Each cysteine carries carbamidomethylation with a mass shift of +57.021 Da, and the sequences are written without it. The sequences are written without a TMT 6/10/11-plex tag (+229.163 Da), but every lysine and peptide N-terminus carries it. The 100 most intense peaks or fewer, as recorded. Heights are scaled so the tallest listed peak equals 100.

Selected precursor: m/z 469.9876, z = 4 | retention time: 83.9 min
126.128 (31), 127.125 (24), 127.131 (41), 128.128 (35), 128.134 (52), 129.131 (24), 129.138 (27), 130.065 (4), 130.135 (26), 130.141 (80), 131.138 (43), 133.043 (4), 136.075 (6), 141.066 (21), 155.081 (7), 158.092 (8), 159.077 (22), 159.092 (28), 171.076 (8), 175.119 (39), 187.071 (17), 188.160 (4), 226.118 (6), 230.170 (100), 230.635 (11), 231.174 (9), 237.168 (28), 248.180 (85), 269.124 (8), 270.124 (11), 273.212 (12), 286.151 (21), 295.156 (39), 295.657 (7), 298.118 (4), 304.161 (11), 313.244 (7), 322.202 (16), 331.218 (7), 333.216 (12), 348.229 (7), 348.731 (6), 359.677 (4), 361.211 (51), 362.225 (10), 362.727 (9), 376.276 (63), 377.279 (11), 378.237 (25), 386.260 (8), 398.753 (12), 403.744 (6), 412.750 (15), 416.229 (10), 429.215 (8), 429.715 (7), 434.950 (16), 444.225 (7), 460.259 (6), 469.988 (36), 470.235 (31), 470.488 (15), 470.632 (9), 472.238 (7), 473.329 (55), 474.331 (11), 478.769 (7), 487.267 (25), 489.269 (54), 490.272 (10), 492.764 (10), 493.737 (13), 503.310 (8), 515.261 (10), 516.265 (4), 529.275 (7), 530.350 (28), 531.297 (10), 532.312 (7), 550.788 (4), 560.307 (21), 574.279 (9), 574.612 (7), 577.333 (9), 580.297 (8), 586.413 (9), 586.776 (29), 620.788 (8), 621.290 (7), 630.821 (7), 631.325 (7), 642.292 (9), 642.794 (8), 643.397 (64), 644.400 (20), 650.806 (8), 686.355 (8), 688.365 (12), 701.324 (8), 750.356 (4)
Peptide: MQAQWEREERER
Est. probability: 0.99
Modified residues: only the fixed ones
Chemical formula: C75[13C]4H126N25[15N]O25S
Calculated monoisotopic mass: 1875.9213 Da
Error: +0.0 ppm
Backbone bonds with an ion: 9 of 11
Residues whose order the peaks leave open: W5-R7
Peak identities:
- 175.119: y1
- 304.161: y2
- 460.259: y3
- 230.635: y3^2
- 295.156: y4^2
- 359.677: y5^2
- 361.211: b1
- 489.269: b2
- 560.307: b3
- 688.365: b4
- 580.297: b7^2
- 158.092: y1-NH3
- 286.151: y2-H2O
- 701.324: y5-NH3
- 429.215: y6-NH3^2
- 493.737: y7-NH3^2
- 586.776: y8-NH3^2
- 650.806: y9-NH3^2
- 750.356: y11-NH3^2
- 472.238: b2-NH3
- 333.216: a1
- 532.312: a3
- 469.988: parent^4
- 159.092: immonium W
- 230.170: intact tag
- 126.128: reporter ion
- 127.125: reporter ion
- 127.131: reporter ion
- 128.128: reporter ion
- 128.134: reporter ion
- 129.131: reporter ion
- 129.138: reporter ion
- 130.135: reporter ion
- 130.141: reporter ion
- 131.138: reporter ion
- 231.174: intact tag 13C
- 295.657: y4^2 13C
- 429.715: y6-NH3^2 13C
- 470.235: parent^4 13C
- 470.488: parent^4 13C2
- 490.272: b2 13C

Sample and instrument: Material from Homo sapiens was analysed. Experimental condition: material: lung tissue; clinical group: never-smoker lung adenocarcinoma without EGFR or ALK alteration; extract: tryptic peptides, high-pH reversed-phase fraction, global proteome; fraction: 4. Enzyme used for proteolysis: trypsin. Fragmentation was carried out by HCD, with Q Exactive as the instrument.